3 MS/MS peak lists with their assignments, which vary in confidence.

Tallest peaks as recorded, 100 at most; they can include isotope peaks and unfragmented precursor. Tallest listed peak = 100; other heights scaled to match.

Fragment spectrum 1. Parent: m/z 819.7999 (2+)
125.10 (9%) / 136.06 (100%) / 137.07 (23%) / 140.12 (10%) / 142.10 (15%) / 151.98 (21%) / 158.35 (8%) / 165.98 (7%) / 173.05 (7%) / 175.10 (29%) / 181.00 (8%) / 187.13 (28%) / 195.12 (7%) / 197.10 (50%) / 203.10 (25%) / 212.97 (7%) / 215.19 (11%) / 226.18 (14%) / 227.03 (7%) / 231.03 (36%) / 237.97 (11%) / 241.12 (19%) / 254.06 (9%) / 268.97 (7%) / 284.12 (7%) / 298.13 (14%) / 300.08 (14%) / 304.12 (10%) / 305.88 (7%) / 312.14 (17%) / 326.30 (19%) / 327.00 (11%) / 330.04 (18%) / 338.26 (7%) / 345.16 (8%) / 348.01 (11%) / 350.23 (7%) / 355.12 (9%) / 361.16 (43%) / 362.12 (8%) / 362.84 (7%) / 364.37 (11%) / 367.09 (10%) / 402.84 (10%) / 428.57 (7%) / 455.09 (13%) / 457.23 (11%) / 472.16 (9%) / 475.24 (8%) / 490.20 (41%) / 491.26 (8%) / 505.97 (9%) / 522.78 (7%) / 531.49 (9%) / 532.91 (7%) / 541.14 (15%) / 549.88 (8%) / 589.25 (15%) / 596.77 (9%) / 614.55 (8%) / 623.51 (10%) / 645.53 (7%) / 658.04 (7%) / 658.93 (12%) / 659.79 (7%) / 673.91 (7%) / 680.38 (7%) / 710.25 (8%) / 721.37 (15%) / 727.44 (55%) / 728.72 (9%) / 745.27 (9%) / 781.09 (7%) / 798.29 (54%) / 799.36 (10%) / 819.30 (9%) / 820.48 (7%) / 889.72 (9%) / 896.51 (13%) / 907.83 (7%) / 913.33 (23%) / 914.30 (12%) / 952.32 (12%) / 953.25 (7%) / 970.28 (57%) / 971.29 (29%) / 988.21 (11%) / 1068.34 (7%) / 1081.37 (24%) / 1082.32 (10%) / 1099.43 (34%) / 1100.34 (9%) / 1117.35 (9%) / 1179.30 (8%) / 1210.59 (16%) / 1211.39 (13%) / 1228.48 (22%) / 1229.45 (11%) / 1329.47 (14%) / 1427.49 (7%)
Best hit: ITEEGDAS[+79.9663]S[+79.9663]VEGER
Estimated probability: 50%
Other possibilities: IT[+79.9663]EEGDASS[+79.9663]VEGER 30%; IT[+79.9663]EEGDAS[+79.9663]SVEGER 15%
From protein: RAD51-associated protein 1 (Rad51ap1, Q8C551)
Protein positions: 141-154
Measured neutral mass: 1637.585 Da
Peak annotations, taking the likeliest candidate: 175.10 (y1), 187.13 (a2), 197.10 (b2-H2O), 215.19 (b2), 304.12 (y2), 326.30 (b3-H2O), 361.16 (y3), 362.12 (y3 isotope), 455.09 (b4-H2O), 472.16 (y4-H2O), 490.20 (y4), 491.26 (y4 isotope), 589.25 (y5), 896.51 (y8-H3PO4), 952.32 (b9-H3PO4), 953.25 (b9-H3PO4 isotope), 1068.34 (y10-H3PO4), 1427.49 (y13-H3PO4)

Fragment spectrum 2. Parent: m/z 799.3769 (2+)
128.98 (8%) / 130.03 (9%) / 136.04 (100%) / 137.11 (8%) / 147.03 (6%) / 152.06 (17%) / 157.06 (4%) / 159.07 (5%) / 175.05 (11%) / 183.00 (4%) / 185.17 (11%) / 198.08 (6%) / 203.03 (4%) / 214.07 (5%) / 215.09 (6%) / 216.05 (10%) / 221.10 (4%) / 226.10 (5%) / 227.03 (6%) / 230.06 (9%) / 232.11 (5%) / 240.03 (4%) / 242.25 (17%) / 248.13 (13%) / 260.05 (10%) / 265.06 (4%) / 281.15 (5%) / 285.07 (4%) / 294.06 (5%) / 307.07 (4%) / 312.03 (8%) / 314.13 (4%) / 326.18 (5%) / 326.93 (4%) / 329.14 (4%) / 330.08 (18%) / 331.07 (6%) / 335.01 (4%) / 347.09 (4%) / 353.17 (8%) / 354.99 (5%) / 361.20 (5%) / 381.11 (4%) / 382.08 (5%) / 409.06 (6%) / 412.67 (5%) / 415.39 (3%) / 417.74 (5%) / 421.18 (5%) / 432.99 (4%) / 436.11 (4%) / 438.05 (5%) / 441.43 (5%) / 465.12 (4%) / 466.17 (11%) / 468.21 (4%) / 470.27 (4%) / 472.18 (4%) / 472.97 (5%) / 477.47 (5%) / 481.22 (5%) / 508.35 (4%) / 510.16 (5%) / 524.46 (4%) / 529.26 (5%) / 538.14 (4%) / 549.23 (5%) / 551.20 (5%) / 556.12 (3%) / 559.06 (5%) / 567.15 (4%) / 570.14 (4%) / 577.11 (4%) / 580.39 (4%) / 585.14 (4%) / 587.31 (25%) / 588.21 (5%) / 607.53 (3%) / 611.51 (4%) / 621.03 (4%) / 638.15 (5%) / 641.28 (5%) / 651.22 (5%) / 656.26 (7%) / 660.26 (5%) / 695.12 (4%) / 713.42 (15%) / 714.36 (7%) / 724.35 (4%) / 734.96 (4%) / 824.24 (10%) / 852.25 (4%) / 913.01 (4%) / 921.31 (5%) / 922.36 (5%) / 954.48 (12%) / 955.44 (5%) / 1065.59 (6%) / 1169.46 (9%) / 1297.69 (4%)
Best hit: TTGASQLQGS[+79.9663]PEITK
Estimated probability: 99%
Modified residues: phosphorylation on S10
Error: -0.2 ppm
Explained intensity: 29%
From protein: Aprataxin and PNK-like factor (Aplf, Q9D842)
Protein positions: 140-154
Measured neutral mass: 1596.739 Da
Peak annotations: 130.03 (y1-NH3), 147.03 (y1), 175.05 (a2), 185.17 (b2-H2O), 203.03 (b2), 230.06 (y2-H2O), 232.11 (a3), 242.25 (b3-H2O), 248.13 (y2), 260.05 (b3), 361.20 (y3), 529.26 (b6-NH3), 587.31 (y5), 588.21 (y5 isotope), 641.28 (b7-H2O), 656.26 (y6-H3PO4), 713.42 (y7-H3PO4), 714.36 (y7-H3PO4 isotope), 921.31 (y8-H2O), 954.48 (y9-H3PO4), 955.44 (y9-H3PO4 isotope), 1169.46 (y11-H3PO4), 1297.69 (y13-H3PO4)

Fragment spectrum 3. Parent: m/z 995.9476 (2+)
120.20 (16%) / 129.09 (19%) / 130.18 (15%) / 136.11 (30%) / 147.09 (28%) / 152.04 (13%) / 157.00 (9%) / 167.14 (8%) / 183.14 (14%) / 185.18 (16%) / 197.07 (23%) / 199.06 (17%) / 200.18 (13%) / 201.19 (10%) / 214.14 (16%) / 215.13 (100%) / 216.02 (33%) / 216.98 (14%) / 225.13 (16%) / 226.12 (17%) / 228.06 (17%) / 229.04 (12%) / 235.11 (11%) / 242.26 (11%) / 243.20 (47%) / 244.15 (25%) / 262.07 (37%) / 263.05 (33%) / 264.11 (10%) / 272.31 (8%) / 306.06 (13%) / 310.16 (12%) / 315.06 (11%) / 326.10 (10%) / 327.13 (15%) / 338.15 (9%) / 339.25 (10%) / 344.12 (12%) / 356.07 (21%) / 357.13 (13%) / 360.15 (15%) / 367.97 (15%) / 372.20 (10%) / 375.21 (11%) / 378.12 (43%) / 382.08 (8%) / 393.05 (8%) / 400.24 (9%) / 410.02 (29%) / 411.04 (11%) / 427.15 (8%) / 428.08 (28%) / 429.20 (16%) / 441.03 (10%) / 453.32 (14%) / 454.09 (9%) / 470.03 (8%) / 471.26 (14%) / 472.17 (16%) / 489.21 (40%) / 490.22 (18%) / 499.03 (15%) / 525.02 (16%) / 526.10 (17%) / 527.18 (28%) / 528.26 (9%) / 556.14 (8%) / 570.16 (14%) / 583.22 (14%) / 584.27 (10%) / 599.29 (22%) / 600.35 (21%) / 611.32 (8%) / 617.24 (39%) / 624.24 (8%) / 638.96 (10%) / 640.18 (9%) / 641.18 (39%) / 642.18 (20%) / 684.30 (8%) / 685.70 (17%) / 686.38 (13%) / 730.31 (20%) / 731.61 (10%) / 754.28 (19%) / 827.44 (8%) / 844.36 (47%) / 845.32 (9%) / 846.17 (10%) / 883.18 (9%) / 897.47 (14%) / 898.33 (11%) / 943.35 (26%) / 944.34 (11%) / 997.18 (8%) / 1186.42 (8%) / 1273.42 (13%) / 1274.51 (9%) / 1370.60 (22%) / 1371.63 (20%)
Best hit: none found
Measured neutral mass: 1989.881 Da

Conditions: The sample was prepared from Mus musculus. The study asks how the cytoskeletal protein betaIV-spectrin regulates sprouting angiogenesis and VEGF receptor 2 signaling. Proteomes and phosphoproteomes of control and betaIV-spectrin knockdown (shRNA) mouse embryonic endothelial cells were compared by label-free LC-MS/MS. Analysis was carried out on Orbitrap Fusion Lumos. Low-resolution MS/MS; allow 0.5 m/z on fragment masses.